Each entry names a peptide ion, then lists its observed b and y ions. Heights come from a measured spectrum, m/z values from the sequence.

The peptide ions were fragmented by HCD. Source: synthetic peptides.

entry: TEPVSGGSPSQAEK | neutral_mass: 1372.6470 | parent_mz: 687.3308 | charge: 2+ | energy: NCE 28
peak_mz,RA,assignment
147.113,1,y_1
231.098,10,b_2
276.155,1,y_2
328.150,2,b_3
347.193,1,y_3
427.219,3,b_4
474.225,1,y_10 2+
475.251,1,y_4
514.251,2,b_5
523.759,1,y_11 2+
571.272,1,b_6
572.286,100,y_12 2+
636.807,1,y_13 2+
659.336,5,y_6
715.326,1,b_8
746.368,2,y_7
803.389,3,y_8
860.411,9,y_9
947.443,29,y_10
1046.511,4,y_11
1143.564,12,y_12
$$$$

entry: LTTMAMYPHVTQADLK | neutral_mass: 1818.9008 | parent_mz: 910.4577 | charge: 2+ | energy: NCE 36
peak_mz,RA,assignment
147.113,31,y_1
215.139,8,b_2
260.197,40,y_2
316.187,7,b_3
375.224,9,y_3
446.261,6,y_4
504.777,4,y_9 2+
518.264,7,b_5
574.320,9,y_5
649.305,5,b_6
675.367,71,y_6
774.436,25,y_7
911.495,33,y_8
1008.547,100,y_9
1171.611,20,y_10
1302.651,6,y_11
$$$$

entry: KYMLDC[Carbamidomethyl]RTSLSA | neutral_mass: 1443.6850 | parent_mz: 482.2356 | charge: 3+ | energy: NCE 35
peak_mz,RA,assignment
177.087,100,y_2
292.166,11,b_2
406.177,3,b_6 2+
423.206,9,b_3
484.228,5,b_7 2+
534.752,5,b_8 2+
536.290,7,b_4
578.268,49,b_9 2+
634.810,23,b_10 2+
651.317,11,b_5
678.326,10,b_11 2+
794.383,3,y_7
1155.529,4,b_9
$$$$

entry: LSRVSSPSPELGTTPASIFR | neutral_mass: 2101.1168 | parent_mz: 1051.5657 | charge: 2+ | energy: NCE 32
peak_mz,RA,assignment
175.119,100,y_1
201.123,11,b_2
322.187,17,y_2
357.224,49,b_3
630.357,22,b_6
690.393,24,y_6
780.407,15,y_15 2+
814.442,43,b_8
949.510,26,y_9
1040.537,51,b_10
1062.594,73,y_10
1288.690,24,y_12
1311.690,17,b_13
1472.774,63,y_14
$$$$

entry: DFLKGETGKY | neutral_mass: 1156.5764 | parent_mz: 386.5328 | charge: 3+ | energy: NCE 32
peak_mz,RA,assignment
182.081,51,y_1
234.626,6,y_4 2+
263.103,16,b_2
310.176,34,y_2
367.198,43,y_3
376.187,2,b_3
391.706,47,y_7 2+
448.248,22,y_8 2+
468.245,40,y_4
597.288,5,y_5
654.309,100,y_6
782.404,32,y_7
$$$$